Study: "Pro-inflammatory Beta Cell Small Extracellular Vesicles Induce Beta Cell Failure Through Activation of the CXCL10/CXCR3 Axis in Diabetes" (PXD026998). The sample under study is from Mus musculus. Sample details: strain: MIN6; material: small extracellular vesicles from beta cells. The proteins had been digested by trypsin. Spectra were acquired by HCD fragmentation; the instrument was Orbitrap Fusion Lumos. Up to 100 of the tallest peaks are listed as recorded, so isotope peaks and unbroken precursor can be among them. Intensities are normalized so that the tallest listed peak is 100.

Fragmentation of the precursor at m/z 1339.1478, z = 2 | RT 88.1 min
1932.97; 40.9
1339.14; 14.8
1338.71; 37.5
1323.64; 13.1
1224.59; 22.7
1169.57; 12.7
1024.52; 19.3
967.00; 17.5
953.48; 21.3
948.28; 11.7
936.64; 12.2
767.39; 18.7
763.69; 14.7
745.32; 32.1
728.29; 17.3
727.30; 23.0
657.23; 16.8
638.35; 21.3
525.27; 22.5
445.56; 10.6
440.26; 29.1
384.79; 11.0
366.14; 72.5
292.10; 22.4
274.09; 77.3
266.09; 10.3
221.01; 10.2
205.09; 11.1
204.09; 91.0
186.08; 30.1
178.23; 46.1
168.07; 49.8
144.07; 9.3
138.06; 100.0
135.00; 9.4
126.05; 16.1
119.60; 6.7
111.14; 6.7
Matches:
* NTGQADGTPGLDLNVAEAWELGYTGK	0.90
Mods: none; Elemental formula: C116H177N31O42; Explained intensity: 28%; Cleavages seen: 8 of 25; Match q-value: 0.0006; From protein: Neuroendocrine convertase 2 (Pcsk2, P21661); Residues: 133-158; Organism: Mus musculus; Observed mass: 2676.281 Da; Cleavage: one end was not made by the enzyme; Stretches of unproven order: N1-T8, P9-N14, A16-E17, G22-K26
Marked peaks: 1932.97 is y18 | 745.32 is b8 | 727.30 is b8-H2O | 1224.59 is y11 | 525.27 is y5 | 638.35 is y6 | 953.48 is y8 | 1024.52 is y9 | 767.39 is y7 | 967.00 is y18(2+) | 728.29 is b8-NH3 | 1339.14 is p(2+) | 1323.64 is y12